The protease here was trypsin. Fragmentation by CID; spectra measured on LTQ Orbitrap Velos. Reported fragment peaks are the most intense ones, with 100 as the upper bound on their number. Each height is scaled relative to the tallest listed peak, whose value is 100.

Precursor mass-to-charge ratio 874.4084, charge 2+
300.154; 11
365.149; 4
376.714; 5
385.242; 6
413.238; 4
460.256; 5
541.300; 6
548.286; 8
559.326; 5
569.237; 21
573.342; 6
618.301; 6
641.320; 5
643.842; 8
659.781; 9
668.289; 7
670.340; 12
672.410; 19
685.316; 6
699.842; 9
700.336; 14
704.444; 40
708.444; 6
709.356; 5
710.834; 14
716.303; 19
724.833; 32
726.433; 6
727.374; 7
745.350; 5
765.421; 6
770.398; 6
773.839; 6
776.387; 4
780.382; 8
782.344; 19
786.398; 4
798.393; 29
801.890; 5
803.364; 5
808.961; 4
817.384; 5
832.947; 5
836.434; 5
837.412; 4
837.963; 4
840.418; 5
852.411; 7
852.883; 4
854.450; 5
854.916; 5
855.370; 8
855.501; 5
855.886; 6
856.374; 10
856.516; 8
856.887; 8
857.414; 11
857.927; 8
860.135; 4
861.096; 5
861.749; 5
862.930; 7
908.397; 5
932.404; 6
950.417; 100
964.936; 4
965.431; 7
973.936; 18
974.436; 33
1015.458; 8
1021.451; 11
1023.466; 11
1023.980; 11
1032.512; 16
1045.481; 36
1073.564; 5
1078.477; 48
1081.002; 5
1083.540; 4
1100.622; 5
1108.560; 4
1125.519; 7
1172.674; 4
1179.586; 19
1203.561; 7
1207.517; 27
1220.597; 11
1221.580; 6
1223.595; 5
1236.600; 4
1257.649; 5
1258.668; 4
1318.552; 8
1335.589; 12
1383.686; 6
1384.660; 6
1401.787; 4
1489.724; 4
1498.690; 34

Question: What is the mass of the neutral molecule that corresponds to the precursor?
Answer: The neutral mass is 1746.802 Da, from (m/z − 1.00728) × 2.

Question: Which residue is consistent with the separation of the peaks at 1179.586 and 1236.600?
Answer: Observed difference: 57.014. Matching residue: glycine (G). Residue mass: 57.021.

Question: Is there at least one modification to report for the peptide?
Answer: No modification to report.

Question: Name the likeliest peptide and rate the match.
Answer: ALDIQEGAPHFGFDCK, near certain, 99%

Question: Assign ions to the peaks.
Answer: b3 = 300.154, y3 = 365.149, a4 = 385.242, b4 = 413.238, b5 = 541.300, y5 = 569.237, y12-17^2 = 659.781, y12^2 = 668.289, b6 = 670.340, b7-18 = 709.356, y6 = 716.303, y13^2 = 724.833, b7 = 727.374, a8 = 770.398, y14-17^2 = 773.839, b8-18 = 780.382, y14^2 = 782.344, b8 = 798.393, y8-18 = 932.404, y8 = 950.417, y9 = 1021.451, b10 = 1032.512, y10 = 1078.477, b11 = 1179.586, y11 = 1207.517, b12 = 1236.600, y12-17 = 1318.552, y12 = 1335.589, b13 = 1383.686, b14 = 1498.690

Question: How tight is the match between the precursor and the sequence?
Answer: The expected m/z is 874.4091, making the error -0.7 ppm.

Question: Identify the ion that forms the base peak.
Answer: Ion: y8. m/z: 950.417. Corresponds to the last 8 residues (PHFGFDCK), charge 1+.

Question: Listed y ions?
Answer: y3, y5, y6, y8, y9, y10, y11, y12, y13 and y14.

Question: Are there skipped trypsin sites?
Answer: No missed sites.